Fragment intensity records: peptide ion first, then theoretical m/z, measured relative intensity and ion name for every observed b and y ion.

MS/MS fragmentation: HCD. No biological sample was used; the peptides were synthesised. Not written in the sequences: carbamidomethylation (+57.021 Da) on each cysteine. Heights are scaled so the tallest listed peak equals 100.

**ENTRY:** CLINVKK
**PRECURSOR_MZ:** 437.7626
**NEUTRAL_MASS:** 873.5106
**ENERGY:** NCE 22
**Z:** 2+
#MZ, Abund, label
147.113, 25, y1
274.122, 45, b2
275.208, 11, y2
301.205, 2, y5 2+
357.747, 2, y6 2+
364.710, 1, b6 2+
374.276, 6, y3
387.206, 11, b3
488.319, 31, y4
501.249, 8, b4
600.317, 16, b5
601.403, 100, y5
714.487, 11, y6
728.412, 3, b6

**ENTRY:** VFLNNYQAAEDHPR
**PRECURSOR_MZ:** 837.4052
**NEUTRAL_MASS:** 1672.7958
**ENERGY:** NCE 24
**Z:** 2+
#MZ, Abund, label
175.119, 8, y1
247.144, 52, b2
272.172, 58, y2
360.228, 14, b3
409.231, 35, y3
474.271, 10, b4
524.258, 16, y4
588.314, 15, b5
600.773, 7, y10 2+
653.300, 27, y5
657.795, 53, y11 2+
714.337, 100, y12 2+
724.337, 38, y6
751.377, 16, b6
787.871, 24, y13 2+
795.374, 55, y7
879.436, 6, b7
923.433, 73, y8
950.473, 5, b8
1021.510, 4, b9
1086.496, 46, y9
1200.539, 31, y10
1265.580, 7, b11
1314.582, 32, y11
1402.639, 23, b12
1427.666, 13, y12

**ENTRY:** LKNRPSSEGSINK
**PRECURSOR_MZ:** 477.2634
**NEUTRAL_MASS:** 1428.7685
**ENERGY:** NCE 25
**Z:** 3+
#MZ, Abund, label
147.113, 5, y1
242.186, 6, b2
256.669, 2, b4 2+
261.156, 4, y2
305.195, 1, b5 2+
348.711, 1, b6 2+
356.229, 1, b3
367.688, 1, y7 2+
374.240, 1, y3
392.227, 1, b7 2+
456.749, 4, b8 2+
459.730, 2, y9 2+
461.272, 1, y4
485.259, 1, b9 2+
512.330, 1, b4
518.293, 4, y5
528.775, 6, b10 2+
537.781, 3, y10 2+
585.317, 7, b11 2+
594.802, 100, y11 2+
642.339, 8, b12 2+
647.336, 1, y6
658.849, 28, y12 2+
696.415, 1, b6
734.368, 1, y7
783.447, 1, b7
821.400, 1, y8
912.490, 1, b8
918.453, 1, y9
969.511, 1, b9
1056.543, 1, b10
1169.627, 1, b11

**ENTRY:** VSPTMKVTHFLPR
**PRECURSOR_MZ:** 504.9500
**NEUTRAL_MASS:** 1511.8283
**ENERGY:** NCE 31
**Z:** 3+
#MZ, Abund, label
175.119, 6, y1
187.108, 29, b2
272.172, 14, y2
335.195, 9, y5 2+
385.256, 14, y3
385.719, 4, y6 2+
435.253, 5, y7 2+
499.301, 19, y8 2+
532.324, 31, y4
564.821, 35, y9 2+
615.345, 55, y10 2+
621.339, 7, b11 2+
644.344, 1, b6
663.871, 100, y11 2+
669.383, 13, y5
707.387, 26, y12 2+
770.431, 23, y6
869.499, 20, y7
997.594, 8, y8
1128.635, 4, y9
1229.682, 1, y10

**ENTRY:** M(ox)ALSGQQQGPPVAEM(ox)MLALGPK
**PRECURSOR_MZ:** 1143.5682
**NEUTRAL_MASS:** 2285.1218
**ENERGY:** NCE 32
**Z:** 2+
#MZ, Abund, label
219.080, 99, b2
244.166, 38, y2
301.187, 100, y3
332.164, 74, b3
414.271, 50, y4
419.196, 50, b4
485.308, 50, y5
598.392, 22, y6
604.276, 27, b6
685.365, 31, y13 2+
732.334, 23, b7
860.393, 21, b8
876.468, 20, y8
917.415, 25, b9
1005.511, 19, y9
1076.548, 42, y10
1369.722, 67, y13
1426.743, 57, y14
1554.802, 22, y15

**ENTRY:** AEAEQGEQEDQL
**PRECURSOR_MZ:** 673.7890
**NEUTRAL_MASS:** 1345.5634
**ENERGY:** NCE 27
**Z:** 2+
#MZ, Abund, label
132.102, 32, y1
201.087, 100, b2
260.160, 16, y2
272.124, 61, b3
375.187, 19, y3
401.167, 63, b4
529.225, 58, b5
632.289, 23, y5
715.289, 44, b7
843.348, 37, b8
972.391, 44, b9
1087.417, 37, b10
1215.476, 29, b11

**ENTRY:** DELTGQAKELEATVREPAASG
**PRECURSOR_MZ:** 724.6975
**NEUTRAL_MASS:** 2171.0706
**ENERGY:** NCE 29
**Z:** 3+
#MZ, Abund, label
163.071, 100, y2
234.108, 10, y3
245.077, 87, b2
305.146, 2, y4
358.161, 28, b3
402.198, 12, y5
459.209, 21, b4
486.735, 6, b9 2+
516.230, 4, b5
531.241, 4, y6
543.277, 4, b10 2+
607.799, 8, b11 2+
643.317, 2, b12 2+
644.289, 7, b6
687.342, 26, y7
693.841, 4, b13 2+
715.326, 14, b7
729.383, 7, y14 2+
764.902, 6, y15 2+
786.410, 20, y8
821.426, 17, b15 2+
843.421, 3, b8
857.442, 29, y17 2+
885.947, 32, b16 2+
887.458, 30, y9
907.966, 38, y18 2+
934.473, 9, b17 2+
958.495, 28, y10
964.508, 19, y19 2+
969.992, 59, b18 2+
972.463, 21, b9
1005.511, 80, b19 2+
1085.547, 8, b10
1087.538, 13, y11
1200.622, 5, y12
1214.590, 5, b11
1329.664, 3, y13

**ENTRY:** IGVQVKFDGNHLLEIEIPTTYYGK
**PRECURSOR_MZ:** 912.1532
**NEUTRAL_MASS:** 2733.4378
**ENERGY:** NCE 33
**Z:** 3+
#MZ, Abund, label
147.113, 15, y1
171.113, 12, b2
204.134, 17, y2
270.181, 14, b3
367.198, 28, y3
398.240, 18, b4
497.308, 16, b5
530.261, 20, y4
598.315, 72, b11 2+
631.309, 13, y5
654.857, 22, b12 2+
711.399, 19, b13 2+
732.356, 8, y6
775.920, 50, b14 2+
829.409, 100, y7
832.462, 11, b15 2+
838.948, 7, y14 2+
896.983, 43, b16 2+
942.493, 18, y8
953.525, 12, b17 2+
1055.528, 14, y18 2+
1058.563, 25, b10
1071.536, 24, y9
1119.576, 10, y19 2+
1184.620, 19, y10
1184.631, 19, b21 2+
1195.622, 15, b11
1313.662, 22, y11
1426.746, 18, y12

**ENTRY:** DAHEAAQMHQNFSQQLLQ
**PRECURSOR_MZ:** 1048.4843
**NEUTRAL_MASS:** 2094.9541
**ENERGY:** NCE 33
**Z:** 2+
#MZ, Abund, label
147.076, 47, y1
260.160, 30, y2
324.130, 65, b3
373.245, 5, y3
453.173, 62, b4
496.206, 10, b9 2+
501.303, 4, y4
524.210, 47, b5
560.235, 7, b10 2+
595.247, 40, b6
617.257, 29, b11 2+
690.791, 42, b12 2+
723.306, 37, b7
734.307, 31, b13 2+
798.336, 64, b14 2+
854.346, 44, b8
862.366, 100, b15 2+
918.908, 27, b16 2+
975.450, 4, b17 2+
991.405, 15, b9
1119.464, 13, b10
1233.507, 12, b11
1380.575, 8, b12
1595.666, 3, b14

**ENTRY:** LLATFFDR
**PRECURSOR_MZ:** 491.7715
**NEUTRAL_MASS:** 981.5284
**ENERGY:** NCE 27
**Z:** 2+
#MZ, Abund, label
175.119, 5, y1
227.175, 38, b2
290.146, 1, y2
292.645, 1, y4 2+
298.213, 6, b3
343.169, 1, y5 2+
378.687, 1, y6 2+
399.260, 1, b4
435.229, 1, y7 2+
437.214, 7, y3
546.329, 1, b5
584.283, 13, y4
685.330, 26, y5
756.367, 100, y6
869.452, 11, y7

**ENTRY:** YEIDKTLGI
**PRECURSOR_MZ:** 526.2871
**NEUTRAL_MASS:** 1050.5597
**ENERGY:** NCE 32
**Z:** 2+
#MZ, Abund, label
132.102, 17, y1
189.123, 25, y2
293.113, 100, b2
302.207, 2, y3
380.234, 2, y7 2+
403.255, 7, y4
406.197, 2, b3
521.224, 2, b4
531.350, 18, y5
646.377, 56, y6
649.319, 2, b5
750.367, 8, b6
759.461, 91, y7
863.451, 5, b7
888.504, 22, y8
920.472, 5, b8

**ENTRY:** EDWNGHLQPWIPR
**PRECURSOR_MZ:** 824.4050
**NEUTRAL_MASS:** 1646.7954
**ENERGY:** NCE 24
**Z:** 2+
#MZ, Abund, label
175.119, 2, y1
272.172, 58, y2
385.256, 10, y3
431.156, 2, b3
523.798, 4, y8 2+
545.199, 2, b4
552.309, 4, y9 2+
602.221, 2, b5
609.331, 11, y10 2+
668.388, 100, y5
702.370, 45, y11 2+
739.279, 19, b6
759.884, 10, y12 2+
796.446, 37, y6
852.363, 27, b7
909.531, 26, y7
980.422, 63, b8
1046.589, 8, y8
1103.611, 10, y9
1217.654, 4, y10
1263.554, 5, b10
1376.638, 19, b11

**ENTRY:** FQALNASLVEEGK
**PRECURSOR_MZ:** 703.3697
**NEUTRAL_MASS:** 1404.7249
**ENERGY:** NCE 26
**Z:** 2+
#MZ, Abund, label
147.113, 16, y1
204.134, 9, y2
276.134, 100, b2
333.177, 8, y3
347.171, 67, b3
460.255, 10, b4
462.219, 21, y4
561.288, 13, y5
574.298, 5, b5
629.836, 8, y12 2+
645.336, 5, b6
674.372, 10, y6
732.367, 2, b7
761.404, 30, y7
832.441, 27, y8
845.452, 2, b8
944.520, 2, b9
946.484, 62, y9
1059.568, 36, y10
1130.605, 99, y11
1202.605, 2, b11
1258.664, 4, y12

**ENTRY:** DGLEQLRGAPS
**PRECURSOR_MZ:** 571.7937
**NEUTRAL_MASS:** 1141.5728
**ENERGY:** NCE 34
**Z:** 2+
#MZ, Abund, label
106.050, 1, y1
173.056, 5, b2
203.103, 100, y2
244.135, 1, y5 2+
274.140, 1, y3
286.140, 13, b3
331.161, 1, y4
364.706, 1, y7 2+
406.717, 1, b7 2+
415.182, 4, b4
429.227, 1, y8 2+
435.227, 1, b8 2+
470.746, 1, b9 2+
485.769, 1, y9 2+
487.262, 11, y5
519.272, 1, b10 2+
543.241, 1, b5
600.346, 14, y6
728.405, 24, y7
857.448, 31, y8
869.448, 4, b8
940.485, 30, b9
970.532, 1, y9
1037.537, 1, b10